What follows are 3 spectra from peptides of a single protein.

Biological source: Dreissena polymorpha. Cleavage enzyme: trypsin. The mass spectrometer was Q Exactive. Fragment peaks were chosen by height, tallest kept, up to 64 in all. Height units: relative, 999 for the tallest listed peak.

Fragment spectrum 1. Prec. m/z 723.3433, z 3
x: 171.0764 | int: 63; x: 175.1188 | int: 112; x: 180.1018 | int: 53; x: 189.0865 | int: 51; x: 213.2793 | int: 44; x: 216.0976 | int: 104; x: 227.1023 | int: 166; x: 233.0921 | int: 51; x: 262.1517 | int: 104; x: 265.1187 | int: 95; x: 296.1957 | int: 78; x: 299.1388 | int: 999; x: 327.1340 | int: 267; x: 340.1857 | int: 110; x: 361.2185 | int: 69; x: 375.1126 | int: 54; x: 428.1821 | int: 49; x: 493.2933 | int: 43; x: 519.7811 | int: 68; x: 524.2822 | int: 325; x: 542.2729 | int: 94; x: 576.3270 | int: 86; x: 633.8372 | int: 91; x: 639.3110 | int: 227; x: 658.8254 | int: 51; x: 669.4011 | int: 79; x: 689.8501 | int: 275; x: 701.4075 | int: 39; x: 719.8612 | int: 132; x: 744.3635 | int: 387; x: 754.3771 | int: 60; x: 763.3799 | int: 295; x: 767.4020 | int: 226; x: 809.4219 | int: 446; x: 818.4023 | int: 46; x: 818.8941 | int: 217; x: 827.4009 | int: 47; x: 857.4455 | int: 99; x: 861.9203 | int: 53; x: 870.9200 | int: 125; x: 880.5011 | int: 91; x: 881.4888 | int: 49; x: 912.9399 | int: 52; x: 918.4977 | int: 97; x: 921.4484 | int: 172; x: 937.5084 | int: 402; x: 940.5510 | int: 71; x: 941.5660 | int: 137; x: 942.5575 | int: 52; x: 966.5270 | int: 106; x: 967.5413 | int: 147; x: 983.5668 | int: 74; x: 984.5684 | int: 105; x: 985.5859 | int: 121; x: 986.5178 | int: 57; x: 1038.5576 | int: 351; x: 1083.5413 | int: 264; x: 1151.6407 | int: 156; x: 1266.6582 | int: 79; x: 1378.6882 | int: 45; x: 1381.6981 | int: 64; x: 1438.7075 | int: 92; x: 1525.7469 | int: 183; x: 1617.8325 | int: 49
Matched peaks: 175.1188 (y1 +R), 262.1517 (y2 +S), 361.2185 (y3 +V), 524.2822 (y4 +Y), 639.3110 (y5 +D), 767.4020 (y6 +K), 937.5084 (y8 +GL), 1038.5576 (y9 +T), 519.7811 (y9^2), 1151.6407 (y10 +L), 576.3270 (y10^2), 1266.6582 (y11 +D), 633.8372 (y11^2), 1381.6981 (y12 +D), 1438.7075 (y13 +G), 719.8612 (y13^2), 1525.7469 (y14 +S), 763.3799 (y14^2), 827.4009 (y15^2 +Q), 870.9200 (y16^2 +S), 921.4484 (y17^2 +T), 327.1340 (b2 +YY), 428.1821 (b3 +T), 754.3771 (y14-18^2), 818.4023 (y15-18^2), 818.8941 (y15-17^2), 861.9203 (y16-18^2), 912.9399 (y17-17^2), 299.1388 (a2), 171.0764 (int TS-18), 189.0865 (int TS), 216.0976 (int SQ), 265.1187 (int YT), 375.1126 (int SGDD)
Call: YYTSQSGDDLTGLKDYVSR, 0.99

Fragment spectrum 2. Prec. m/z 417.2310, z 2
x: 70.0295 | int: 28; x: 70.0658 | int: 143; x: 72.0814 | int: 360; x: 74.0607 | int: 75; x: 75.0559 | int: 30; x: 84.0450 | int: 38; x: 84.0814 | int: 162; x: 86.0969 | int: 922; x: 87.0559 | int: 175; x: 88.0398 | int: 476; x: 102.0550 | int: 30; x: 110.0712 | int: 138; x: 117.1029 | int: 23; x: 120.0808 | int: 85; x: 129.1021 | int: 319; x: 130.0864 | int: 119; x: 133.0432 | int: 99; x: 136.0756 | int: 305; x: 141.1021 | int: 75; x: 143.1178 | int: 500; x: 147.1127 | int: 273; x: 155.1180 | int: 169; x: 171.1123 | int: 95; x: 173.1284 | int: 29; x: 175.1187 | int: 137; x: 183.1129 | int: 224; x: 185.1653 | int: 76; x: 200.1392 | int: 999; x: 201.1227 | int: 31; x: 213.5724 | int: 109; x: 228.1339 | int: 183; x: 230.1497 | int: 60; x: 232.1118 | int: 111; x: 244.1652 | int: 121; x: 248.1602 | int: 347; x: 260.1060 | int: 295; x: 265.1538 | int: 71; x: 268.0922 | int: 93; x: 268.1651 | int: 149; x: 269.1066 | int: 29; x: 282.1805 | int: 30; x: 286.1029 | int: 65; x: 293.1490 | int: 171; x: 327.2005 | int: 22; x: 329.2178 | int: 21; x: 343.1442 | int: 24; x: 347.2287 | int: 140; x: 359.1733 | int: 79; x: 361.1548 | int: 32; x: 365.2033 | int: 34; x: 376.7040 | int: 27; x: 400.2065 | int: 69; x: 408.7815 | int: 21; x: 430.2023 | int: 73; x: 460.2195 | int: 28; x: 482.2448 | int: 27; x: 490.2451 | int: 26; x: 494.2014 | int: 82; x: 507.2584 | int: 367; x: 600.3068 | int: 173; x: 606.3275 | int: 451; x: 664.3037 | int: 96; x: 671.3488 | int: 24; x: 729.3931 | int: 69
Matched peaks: 147.1127 (y1 +K), 248.1602 (y2 +T), 347.2287 (y3 +V), 507.2584 (y4 +C[Carbamidomethyl]), 606.3275 (y5 +V), 228.1339 (b2 +NL), 327.2005 (b3 +V), 129.1021 (y1-18), 130.0864 (y1-17), 230.1497 (y2-18), 329.2178 (y3-18), 87.0559 (a1), 200.1392 (a2), 173.1284 (int VT-28), 183.1129 (int VT-18), 201.1227 (int VT), 232.1118 (int VC[Carbamidomethyl]-28), 260.1060 (int VC[Carbamidomethyl]), 343.1442 (int C[Carbamidomethyl]VT-18), 359.1733 (int VC[Carbamidomethyl]V), 361.1548 (int C[Carbamidomethyl]VT), 460.2195 (int VC[Carbamidomethyl]VT), 72.0814 (imm(V)), 74.0607 (imm(T)), 84.0814 (imm(K-17)), 86.0969 (imm(L/I)), 133.0432 (imm(C(cam)))
Call: NLVC[Carbamidomethyl]VTK, 0.98

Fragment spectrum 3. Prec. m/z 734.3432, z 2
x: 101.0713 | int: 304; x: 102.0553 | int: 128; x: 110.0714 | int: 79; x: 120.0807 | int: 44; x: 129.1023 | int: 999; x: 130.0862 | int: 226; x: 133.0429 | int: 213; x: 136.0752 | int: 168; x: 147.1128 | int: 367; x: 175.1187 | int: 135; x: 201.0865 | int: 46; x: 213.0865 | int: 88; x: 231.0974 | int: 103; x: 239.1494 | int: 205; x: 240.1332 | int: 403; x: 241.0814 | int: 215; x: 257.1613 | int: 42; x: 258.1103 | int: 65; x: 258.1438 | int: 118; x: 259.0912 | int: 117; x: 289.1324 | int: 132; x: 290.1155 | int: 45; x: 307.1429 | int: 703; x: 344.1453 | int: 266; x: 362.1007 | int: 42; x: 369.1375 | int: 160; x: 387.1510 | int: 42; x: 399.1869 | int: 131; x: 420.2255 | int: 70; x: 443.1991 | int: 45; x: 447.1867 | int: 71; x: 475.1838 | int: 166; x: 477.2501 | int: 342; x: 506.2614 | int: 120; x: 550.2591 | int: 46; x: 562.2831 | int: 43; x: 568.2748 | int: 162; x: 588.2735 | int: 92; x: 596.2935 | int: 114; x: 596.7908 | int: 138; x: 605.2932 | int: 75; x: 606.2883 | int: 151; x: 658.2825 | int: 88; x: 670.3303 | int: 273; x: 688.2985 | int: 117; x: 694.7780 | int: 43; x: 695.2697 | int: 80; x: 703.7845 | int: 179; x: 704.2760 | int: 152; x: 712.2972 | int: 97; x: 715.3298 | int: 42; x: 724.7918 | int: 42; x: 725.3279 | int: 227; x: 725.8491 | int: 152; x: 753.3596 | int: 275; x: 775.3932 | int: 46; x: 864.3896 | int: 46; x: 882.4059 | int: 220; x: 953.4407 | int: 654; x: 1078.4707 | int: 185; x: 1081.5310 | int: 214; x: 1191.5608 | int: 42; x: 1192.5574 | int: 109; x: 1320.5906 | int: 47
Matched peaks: 147.1128 (y1 +K), 307.1429 (y2 +C[Carbamidomethyl]), 420.2255 (y3 +L), 477.2501 (y4 +G), 606.2883 (y5 +E), 753.3596 (y6 +F), 882.4059 (y7 +E), 953.4407 (y8 +A), 1081.5310 (y9 +K), 605.2932 (y10^2 +Q), 259.0912 (b2 +EE), 387.1510 (b3 +Q), 715.3298 (b6 +KAE), 129.1023 (y1-18), 130.0862 (y1-17), 289.1324 (y2-18), 290.1155 (y2-17), 588.2735 (y5-18), 864.3896 (y7-18), 1191.5608 (y10-18), 1192.5574 (y10-17), 596.2935 (y10-18^2), 596.7908 (y10-17^2), 241.0814 (b2-18), 369.1375 (b3-18), 568.2748 (b5-18), 102.0553 (a1), 231.0974 (a2), 725.3279 (parent-18^2), 201.0865 (int AE), 257.1613 (int QK), 258.1103 (int EQ), 101.0713 (imm(Q)), 120.0807 (imm(F)), 133.0429 (imm(C(cam)))
Call: EEQKAEFEGLC[Carbamidomethyl]K, 0.99

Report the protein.
Histidine kinase/HSP90-like ATPase domain-containing protein (DPMN_094843, A0A9D4L5F0).

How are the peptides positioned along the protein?
YYTSQSGDDLTGLKDYVSR (455-473), NLVCVTK (530-536), EEQKAEFEGLCK (552-563).

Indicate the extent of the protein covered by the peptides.
covered=38; length=724 residues; coverage=5%